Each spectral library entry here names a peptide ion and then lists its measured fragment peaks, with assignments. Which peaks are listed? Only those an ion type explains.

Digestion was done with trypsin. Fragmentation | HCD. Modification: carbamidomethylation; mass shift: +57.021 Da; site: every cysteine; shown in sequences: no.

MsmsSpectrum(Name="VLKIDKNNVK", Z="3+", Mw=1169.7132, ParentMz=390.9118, masses=np.array([129.102,130.086,147.113,185.165,213.160,246.182,360.224,474.269,479.782,536.332,602.367,717.389,830.464]), heights=np.array([100,22,30,57,12,8,6,7,7,6,6,9,11]), assignment=["y1-H2O","y1-NH3","y1","a2","b2","y2","y3","y4","y8++","y9++","y5","y6","y7"])
Confidence: 99%

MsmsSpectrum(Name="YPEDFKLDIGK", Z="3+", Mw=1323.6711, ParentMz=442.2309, masses=np.array([147.112,204.134,317.219,342.130,523.787,545.325,581.311,935.522,1064.560]), heights=np.array([53,100,73,57,24,64,60,33,37]), assignment=["y1","y2","y3","int PED","y9-H2O++","y5","y10++","y8","y9"])
Confidence: 99%

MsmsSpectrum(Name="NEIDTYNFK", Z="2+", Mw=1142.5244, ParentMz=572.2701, masses=np.array([120.081,129.102,130.086,136.076,147.113,216.098,226.082,244.093,294.181,357.178,391.196,408.224,554.256,672.337,770.338,787.363,882.434,900.449]), heights=np.array([37,75,32,41,59,100,36,99,34,13,14,32,13,33,15,65,11,49]), assignment=["F immonium","y1-H2O","y1-NH3","Y immonium","y1","a2","b2-H2O","b2","y2","b3","y3-NH3","y3","y4-NH3","y5","y6-NH3","y6","y7-H2O","y7"])
Confidence: 99%